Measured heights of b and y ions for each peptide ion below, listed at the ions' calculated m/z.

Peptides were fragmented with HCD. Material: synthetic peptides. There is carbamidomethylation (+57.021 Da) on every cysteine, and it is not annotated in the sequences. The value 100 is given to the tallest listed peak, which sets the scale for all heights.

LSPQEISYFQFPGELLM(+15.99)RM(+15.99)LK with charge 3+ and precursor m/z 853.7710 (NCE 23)
> 201.1234,17.4 (b_2)
> 555.2773,13.9 (b_5)
> 610.3305,11.8 (y_10^2+)
> 668.3614,10.7 (b_6)
> 683.8647,14.5 (y_11^2+)
> 755.3934,8.3 (b_7)
> 821.4282,36.9 (y_13^2+)
> 902.9598,30.6 (y_14^2+)
> 946.4759,100.0 (y_15^2+)
> 1003.0179,65.5 (y_16^2+)
> 1067.5392,67.4 (y_17^2+)
> 1131.5685,16.8 (y_18^2+)
> 1180.0948,45.6 (y_19^2+)

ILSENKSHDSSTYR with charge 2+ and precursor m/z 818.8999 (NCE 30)
> 175.1190,16.8 (y_1)
> 227.1754,23.2 (b_2)
> 314.2074,9.2 (b_3)
> 526.2620,3.4 (y_4)
> 540.7571,8.8 (y_9^2+)
> 557.2930,3.3 (b_5)
> 597.7785,20.4 (y_10^2+)
> 613.2940,53.3 (y_5)
> 662.2998,13.4 (y_11^2+)
> 685.3879,5.3 (b_6)
> 705.8159,100.0 (y_12^2+)
> 728.3210,17.8 (y_6)
> 762.3578,39.4 (y_13^2+)
> 772.4199,11.8 (b_7)
> 865.3799,46.0 (y_7)
> 909.4789,3.9 (b_8)
> 952.4119,87.2 (y_8)
> 1024.5059,16.0 (b_9)
> 1080.5068,20.9 (y_9)
> 1194.5498,22.1 (y_10)
> 1410.6244,20.2 (y_12)

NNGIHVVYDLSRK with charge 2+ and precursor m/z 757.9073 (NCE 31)
> 147.1128,16.2 (y_1)
> 229.0931,31.7 (b_2)
> 286.1146,60.7 (b_3)
> 303.2139,4.6 (y_2)
> 390.2459,4.1 (y_3)
> 399.1987,16.9 (b_4)
> 503.3300,32.3 (y_4)
> 536.2576,46.3 (b_5)
> 558.8116,54.2 (y_9^2+)
> 635.3260,42.5 (b_6)
> 643.8644,29.2 (y_11^2+)
> 684.8546,18.1 (b_12^2+)
> 700.8859,17.2 (y_12^2+)
> 734.3944,26.9 (b_7)
> 781.4203,37.5 (y_6)
> 880.4887,83.3 (y_7)
> 979.5571,53.3 (y_8)
> 1012.4847,18.0 (b_9)
> 1116.6160,100.0 (y_9)

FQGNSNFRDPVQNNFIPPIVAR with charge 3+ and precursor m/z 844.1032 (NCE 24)
> 175.1190,2.2 (y_1)
> 276.1343,16.3 (b_2)
> 278.1843,1.2 (y_5^2+)
> 326.7107,28.1 (y_6^2+)
> 333.1557,2.9 (b_3)
> 345.2245,1.6 (y_3)
> 383.2527,1.7 (y_7^2+)
> 447.1987,2.5 (b_4)
> 534.2307,1.4 (b_5)
> 555.3613,15.4 (y_5)
> 631.7993,3.0 (b_11^2+)
> 634.8591,3.4 (y_11^2+)
> 652.4141,100.0 (y_6)
> 695.8286,4.5 (b_12^2+)
> 732.9197,6.8 (y_13^2+)
> 752.8500,3.5 (b_13^2+)
> 765.4981,22.7 (y_7)
> 809.8715,12.8 (b_14^2+)
> 868.4838,2.4 (y_15^2+)
> 883.4057,21.0 (b_15^2+)
> 912.5665,10.3 (y_8)
> 939.9478,9.5 (b_16^2+)
> 942.0179,2.7 (y_16^2+)
> 999.0394,2.8 (y_17^2+)
> 1026.6095,8.9 (y_9)
> 1042.5554,3.8 (y_18^2+)
> 1066.4701,5.3 (b_9)
> 1128.0876,24.0 (y_20^2+)
> 1140.6523,7.7 (y_10)
> 1262.5913,8.2 (b_11)
> 1268.7109,3.0 (y_11)
> 1390.6498,3.1 (b_12)

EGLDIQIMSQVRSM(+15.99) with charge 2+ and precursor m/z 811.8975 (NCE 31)
> 166.0532,12.9 (y_1)
> 187.0713,11.3 (b_2)
> 253.0853,6.5 (y_2)
> 300.1554,9.3 (b_3)
> 409.1864,26.0 (y_3)
> 415.1823,51.6 (b_4)
> 484.2386,1.6 (y_8^2+)
> 508.2548,16.7 (y_4)
> 528.2664,16.2 (b_5)
> 548.2679,2.1 (y_9^2+)
> 636.3134,15.2 (y_5)
> 656.3250,17.6 (b_6)
> 723.3454,55.5 (y_6)
> 769.4091,11.0 (b_7)
> 854.3859,100.0 (y_7)
> 900.4495,2.1 (b_8)
> 967.4700,69.2 (y_8)
> 987.4816,1.5 (b_9)
> 1095.5286,74.3 (y_9)
> 1208.6125,12.7 (y_10)
> 1323.6395,10.1 (y_11)
> 1370.7097,3.5 (b_12)

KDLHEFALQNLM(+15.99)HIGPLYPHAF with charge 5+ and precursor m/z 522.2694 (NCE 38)
> 166.0863,18.3 (y_1)
> 236.1212,23.1 (y_4^2+)
> 237.1234,7.5 (y_2)
> 244.1292,2.6 (b_2)
> 247.6397,3.4 (b_4^2+)
> 312.1610,15.4 (b_5^2+)
> 317.6528,4.6 (y_5^2+)
> 357.2133,2.4 (b_3)
> 374.1823,66.7 (y_3)
> 385.6952,31.6 (b_6^2+)
> 421.2138,75.2 (b_7^2+)
> 471.2350,100.0 (y_4)
> 477.7558,33.2 (b_8^2+)
> 494.2722,24.2 (b_4)
> 531.9329,7.5 (b_13^3+)
> 541.7851,17.3 (b_9^2+)
> 576.3035,5.6 (y_10^2+)
> 598.8066,14.5 (b_10^2+)
> 623.3148,16.9 (b_5)
> 634.2984,16.7 (y_5)
> 655.3486,9.2 (b_11^2+)
> 706.3632,3.9 (y_12^2+)
> 728.8663,6.2 (b_12^2+)
> 770.3832,10.6 (b_6)
> 797.3958,8.9 (b_13^2+)
> 841.4203,44.0 (b_7)
> 882.4485,14.8 (b_15^2+)
> 901.4567,5.1 (y_8)
> 954.5043,19.2 (b_8)
> 1082.5629,3.3 (b_9)
> 1196.6058,2.9 (b_10)
> 1309.6899,3.3 (b_11)

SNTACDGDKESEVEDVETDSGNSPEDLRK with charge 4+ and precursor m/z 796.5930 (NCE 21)
> 147.1128,3.3 (y_1)
> 202.0822,46.2 (b_2)
> 303.1299,20.1 (b_3)
> 374.1670,8.2 (b_4)
> 416.2980,5.0 (y_3)
> 516.2496,2.8 (y_14^3+)
> 534.1977,4.7 (b_5)
> 539.7089,8.7 (b_10^2+)
> 551.7780,8.4 (y_10^2+)
> 583.2249,6.6 (b_11^2+)
> 609.2914,12.6 (y_11^2+)
> 630.6290,8.6 (y_17^3+)
> 647.7462,29.6 (b_12^2+)
> 659.8153,30.7 (y_12^2+)
> 697.2805,25.0 (b_13^2+)
> 724.3366,58.0 (y_13^2+)
> 761.8018,18.7 (b_14^2+)
> 773.8708,29.2 (y_14^2+)
> 819.3152,18.9 (b_15^2+)
> 831.3843,72.7 (y_15^2+)
> 845.7158,12.1 (y_23^3+)
> 868.8494,10.4 (b_16^2+)
> 884.0581,17.1 (y_24^3+)
> 895.9056,90.9 (y_16^2+)
> 933.3707,5.0 (b_17^2+)
> 937.4017,65.9 (y_25^3+)
> 945.4398,44.9 (y_17^2+)
> 961.0807,55.2 (y_26^3+)
> 983.8945,3.3 (b_18^2+)
> 994.7633,100.0 (y_27^3+)
> 1009.9611,14.4 (y_18^2+)
> 1053.4771,12.4 (y_19^2+)
> 1078.4105,3.4 (b_10)
> 1117.9984,5.4 (y_20^2+)
> 1165.4426,3.5 (b_11)
> 1294.4852,8.1 (b_12)
> 1393.5536,6.2 (b_13)

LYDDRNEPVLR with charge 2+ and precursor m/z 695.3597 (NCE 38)
> 175.1190,87.3 (y_1)
> 277.1547,8.4 (b_2)
> 288.2030,9.7 (y_2)
> 387.2714,2.2 (y_3)
> 392.1816,3.3 (b_3)
> 442.2591,71.1 (y_7^2+)
> 453.7012,5.1 (b_7^2+)
> 484.3242,73.4 (y_4)
> 499.7725,100.0 (y_8^2+)
> 502.2276,7.0 (b_8^2+)
> 507.2086,1.7 (b_4)
> 551.7618,1.1 (b_9^2+)
> 557.2860,9.4 (y_9^2+)
> 613.3668,10.1 (y_5)
> 638.8177,4.8 (y_10^2+)
> 663.3097,7.3 (b_5)
> 727.4097,22.5 (y_6)
> 777.3526,5.6 (b_6)
> 906.3952,29.7 (b_7)
> 1003.4479,1.3 (b_8)
> 1102.5164,11.5 (b_9)
> 1113.5647,0.4 (y_9)
> 1215.6005,5.6 (b_10)

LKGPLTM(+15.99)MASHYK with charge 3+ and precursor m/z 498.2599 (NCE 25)
> 147.1128,5.7 (y_1)
> 242.1863,15.0 (b_2)
> 267.6372,0.6 (y_4^2+)
> 299.2078,1.3 (b_3)
> 303.1557,1.7 (y_5^2+)
> 305.6998,1.0 (b_6^2+)
> 310.1761,7.6 (y_2)
> 368.6760,2.0 (y_6^2+)
> 379.2175,5.2 (b_7^2+)
> 396.2605,1.2 (b_4)
> 442.1937,7.5 (y_7^2+)
> 444.7377,1.5 (b_8^2+)
> 447.2350,2.9 (y_3)
> 480.2563,1.8 (b_9^2+)
> 492.7175,8.6 (y_8^2+)
> 509.3446,2.5 (b_5)
> 523.7723,0.4 (b_10^2+)
> 534.2671,14.2 (y_4)
> 549.2595,1.4 (y_9^2+)
> 592.3018,1.8 (b_11^2+)
> 597.7859,7.9 (y_10^2+)
> 605.3042,16.2 (y_5)
> 610.3923,3.9 (b_6)
> 626.2966,100.0 (y_11^2+)
> 673.8334,1.8 (b_12^2+)
> 690.3441,21.9 (y_12^2+)
> 736.3447,19.0 (y_6)
> 757.4277,4.2 (b_7)
> 883.3801,4.6 (y_7)
> 888.4681,1.4 (b_8)
> 984.4277,4.2 (y_8)
> 1046.5374,0.4 (b_10)
> 1097.5118,1.0 (y_9)

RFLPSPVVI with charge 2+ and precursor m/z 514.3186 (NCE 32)
> 132.1019,13.6 (y_1)
> 231.1703,44.4 (y_2)
> 301.1765,2.3 (b_5^2+)
> 349.7029,3.4 (b_6^2+)
> 417.2609,4.9 (b_3)
> 427.2915,2.2 (y_4)
> 601.3456,45.8 (b_5)
> 797.4669,100.0 (b_7)
> 896.5353,15.4 (b_8)